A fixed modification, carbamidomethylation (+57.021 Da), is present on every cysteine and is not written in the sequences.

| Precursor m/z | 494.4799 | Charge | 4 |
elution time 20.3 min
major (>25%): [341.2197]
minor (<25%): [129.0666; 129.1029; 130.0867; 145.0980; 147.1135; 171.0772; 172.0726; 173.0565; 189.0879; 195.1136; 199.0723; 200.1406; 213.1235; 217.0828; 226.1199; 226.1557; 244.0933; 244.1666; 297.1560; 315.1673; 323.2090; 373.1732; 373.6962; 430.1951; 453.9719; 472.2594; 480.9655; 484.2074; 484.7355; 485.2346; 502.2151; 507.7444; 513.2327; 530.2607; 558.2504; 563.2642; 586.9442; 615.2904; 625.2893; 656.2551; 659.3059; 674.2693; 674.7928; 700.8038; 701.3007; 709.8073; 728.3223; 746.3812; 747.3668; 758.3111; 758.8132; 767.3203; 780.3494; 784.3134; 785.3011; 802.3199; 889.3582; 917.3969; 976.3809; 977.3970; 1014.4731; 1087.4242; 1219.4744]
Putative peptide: TDAKDQSSQGDEEKDPPK
Match probability: 99%
Modifications: none | Formula: C79H127N23O36 | Calculated monoisotopic mass: 1973.8814 Da | Precursor mass error: +4.6 ppm | Explained intensity: 59% | Backbone bonds with an ion: 10 of 17 | Source protein: KN motif and ankyrin repeat domain-containing protein 4 (KANK4, Q5T7N3) | Residues: 4-21 | Species: Homo sapiens
Annotation: y1 147.1135; y2 244.1666; y3 341.2197; y9 1014.4731; y9²⁺ 507.7444; y11²⁺ 615.2904; y14²⁺ 780.3494; y15³⁺ 563.2642; y16³⁺ 586.9442; y17³⁺ 625.2893; b2 217.0828; b6 659.3059; y1-H2O 129.1029; y1-NH3 130.0867; y2-H2O 226.1557; y3-H2O 323.2090; b2-H2O 199.0723; b5-H2O 513.2327; b7-H2O 728.3223; a2 189.0879; internal-GD 173.0565; internal-PP 195.1136; internal-AK 200.1406; internal-DQ 244.0933; internal-DAK 315.1673; internal-EKD 373.1732; internal-DAKD 430.1951; internal-DEEK 502.2151

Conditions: The sample was prepared from Homo sapiens. The proteins had been digested by trypsin. Ion dissociation was performed by HCD.